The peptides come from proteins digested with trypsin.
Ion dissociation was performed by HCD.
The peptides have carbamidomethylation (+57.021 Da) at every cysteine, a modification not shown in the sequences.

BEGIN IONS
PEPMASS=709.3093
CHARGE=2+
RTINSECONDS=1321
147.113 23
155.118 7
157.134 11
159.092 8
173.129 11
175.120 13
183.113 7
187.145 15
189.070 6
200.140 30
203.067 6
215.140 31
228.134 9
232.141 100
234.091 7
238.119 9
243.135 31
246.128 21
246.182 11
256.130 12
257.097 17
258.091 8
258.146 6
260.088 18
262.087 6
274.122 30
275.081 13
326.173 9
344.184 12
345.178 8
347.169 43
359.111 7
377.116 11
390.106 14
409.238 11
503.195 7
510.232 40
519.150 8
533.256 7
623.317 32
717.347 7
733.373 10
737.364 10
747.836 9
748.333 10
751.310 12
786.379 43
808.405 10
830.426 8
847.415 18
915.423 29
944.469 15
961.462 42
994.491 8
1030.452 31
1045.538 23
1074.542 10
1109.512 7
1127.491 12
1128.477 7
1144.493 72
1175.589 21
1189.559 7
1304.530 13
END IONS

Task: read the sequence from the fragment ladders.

The precursor at m/z 709.3093 with charge 2+ has a neutral mass of 1416.604 Da.

y series from the C-terminal end, starting value H2O + H+ (19.018):
y1 175.120: +156.102 = R
y2 232.141: +57.021 = G
y3 347.169: +115.028 = possibly D
y4 510.232: +163.063 = Y
y5 623.317: +113.085 = L/I
y6 786.379: +163.062 = Y
y7 915.423: +129.044 = E
y8 1030.452: +115.029 = D
y9 1144.493: +114.041 = N
y10 1304.530: +160.037 = C(+57.02)
Subtracting the last y ion from MH+: 113.08 = L/I

We read the b series from the N-terminus, starting from a proton (1.007):
b2 274.122: +273.115 = possibly C(+57.02) + L/I, or S + W
b4 503.195: +229.073 = possibly D + N

Putting the steps together: LCNDEYLY<gap 115.028>GR. This is not a full sequence. L is written for L/I.

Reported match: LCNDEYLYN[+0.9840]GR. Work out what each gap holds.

The gap of 115.028 is N[+0.9840], calculated 115.027.
The whole peptide comes to 1416.598 Da, against 1416.604 measured.

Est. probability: 0.99
What each peak is: 175.120 y1, 232.141 y2, 246.128 a2, 274.122 b2, 275.081 int. CN, 347.169 y3, 390.106 int. CND, 503.195 b4, 510.232 y4, 519.150 int. CNDE, 623.317 y5, 786.379 y6, 915.423 y7, 1030.452 y8, 1144.493 y9, 1304.530 y10